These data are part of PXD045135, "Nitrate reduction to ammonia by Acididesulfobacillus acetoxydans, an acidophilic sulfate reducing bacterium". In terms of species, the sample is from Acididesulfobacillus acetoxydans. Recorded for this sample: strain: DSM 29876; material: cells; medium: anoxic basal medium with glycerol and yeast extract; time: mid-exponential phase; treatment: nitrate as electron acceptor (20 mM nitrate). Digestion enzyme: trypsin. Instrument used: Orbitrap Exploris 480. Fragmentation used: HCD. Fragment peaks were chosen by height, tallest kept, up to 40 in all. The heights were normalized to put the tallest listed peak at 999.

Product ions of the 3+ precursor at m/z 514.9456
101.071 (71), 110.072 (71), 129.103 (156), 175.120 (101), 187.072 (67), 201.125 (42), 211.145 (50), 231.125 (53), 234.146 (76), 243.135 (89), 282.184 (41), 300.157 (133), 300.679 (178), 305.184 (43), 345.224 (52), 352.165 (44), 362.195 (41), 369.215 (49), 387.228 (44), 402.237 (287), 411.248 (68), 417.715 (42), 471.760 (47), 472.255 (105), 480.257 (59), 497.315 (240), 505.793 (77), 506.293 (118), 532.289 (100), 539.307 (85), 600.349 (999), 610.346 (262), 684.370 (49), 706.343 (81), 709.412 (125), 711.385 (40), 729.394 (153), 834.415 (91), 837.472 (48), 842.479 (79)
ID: KHVDPEQVAQHVR [almost certain, 99%]
Mods: none | Elemental formula: C66H107N23O20 | Calculated mass: 1541.8063 Da | Share of listed intensity explained: 26% | Backbone bonds with an ion: 7 of 12 | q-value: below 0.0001 | Precursor neutral mass: 1541.815 Da
Matched peaks:
  610.35 y5
  709.41 y6
  175.12 y1
  532.29 y9²⁺
  834.42 b7
  539.31 y4
  101.07 immonium Q
  110.07 immonium H
  411.25 y3
  480.26 b4
  837.47 y7
  352.17 internal-HVD
  417.72 b7²⁺
Looks chimeric with: ADLEPQTVR [z=2] - b2 187.07, b3 300.16, y5 600.35, y6 729.39, y7 842.48